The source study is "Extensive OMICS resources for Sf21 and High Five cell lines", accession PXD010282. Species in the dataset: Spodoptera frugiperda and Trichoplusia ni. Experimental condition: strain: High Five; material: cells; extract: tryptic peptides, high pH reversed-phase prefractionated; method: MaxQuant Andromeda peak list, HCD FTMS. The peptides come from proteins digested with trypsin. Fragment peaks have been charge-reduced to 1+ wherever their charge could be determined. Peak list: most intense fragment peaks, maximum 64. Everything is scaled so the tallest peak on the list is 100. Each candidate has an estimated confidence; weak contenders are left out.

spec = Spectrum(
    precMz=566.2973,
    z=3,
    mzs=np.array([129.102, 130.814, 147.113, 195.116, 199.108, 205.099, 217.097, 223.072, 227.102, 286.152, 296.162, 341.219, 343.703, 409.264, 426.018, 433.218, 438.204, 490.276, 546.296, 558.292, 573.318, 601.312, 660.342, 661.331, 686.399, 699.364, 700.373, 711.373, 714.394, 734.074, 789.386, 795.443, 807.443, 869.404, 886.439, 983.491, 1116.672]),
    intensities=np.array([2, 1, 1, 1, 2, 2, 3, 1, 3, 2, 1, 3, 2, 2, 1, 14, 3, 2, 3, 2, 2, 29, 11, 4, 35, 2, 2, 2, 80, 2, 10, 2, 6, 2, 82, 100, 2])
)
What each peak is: 546.296 is y5, 660.342 is y6, 789.386 is y7, 886.439 is y8, 983.491 is y9, 286.152 is b2, 433.218 is b3, 601.312 is b5, 714.394 is b6, 573.318 is a5, 686.399 is a6, 199.108 is int. PE-CO, 227.102 is int. PE
Ranked matches:
1. ERFPALPPENIGNSR - very high
Calculated mass: 1695.8693 Da
Explained intensity: 88%
Taxon: Trichoplusia ni
Neutral mass: 1695.870 Da
Order taken from the database: E1-R2, P4-A5, I11-R15